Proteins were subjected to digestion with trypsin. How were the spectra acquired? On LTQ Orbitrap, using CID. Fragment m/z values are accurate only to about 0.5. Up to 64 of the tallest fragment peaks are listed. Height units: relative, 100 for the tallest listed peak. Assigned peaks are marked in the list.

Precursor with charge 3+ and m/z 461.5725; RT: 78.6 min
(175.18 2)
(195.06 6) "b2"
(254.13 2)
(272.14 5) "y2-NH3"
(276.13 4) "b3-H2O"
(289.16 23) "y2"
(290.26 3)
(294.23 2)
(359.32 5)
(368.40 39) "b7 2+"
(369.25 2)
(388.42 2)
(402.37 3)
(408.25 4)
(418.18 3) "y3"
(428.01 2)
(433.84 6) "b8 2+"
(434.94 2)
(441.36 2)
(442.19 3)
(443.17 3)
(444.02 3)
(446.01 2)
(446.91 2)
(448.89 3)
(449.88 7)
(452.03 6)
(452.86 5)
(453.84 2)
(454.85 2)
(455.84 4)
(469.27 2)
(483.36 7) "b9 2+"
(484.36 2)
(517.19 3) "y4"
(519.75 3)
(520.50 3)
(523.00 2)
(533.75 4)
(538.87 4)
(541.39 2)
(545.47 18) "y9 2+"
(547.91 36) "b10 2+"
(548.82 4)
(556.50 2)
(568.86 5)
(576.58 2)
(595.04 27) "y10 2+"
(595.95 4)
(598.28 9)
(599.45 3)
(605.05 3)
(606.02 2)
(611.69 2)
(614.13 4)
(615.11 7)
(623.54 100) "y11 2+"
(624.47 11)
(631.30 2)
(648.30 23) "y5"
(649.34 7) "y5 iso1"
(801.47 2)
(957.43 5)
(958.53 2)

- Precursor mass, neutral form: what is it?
  That works out to 1381.696 Da: (m/z − 1.00728) × 3.

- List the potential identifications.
  HGVGRIDMVENR
How sure: 0.99

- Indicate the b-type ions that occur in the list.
  b2, b7, b8, b9 and b10.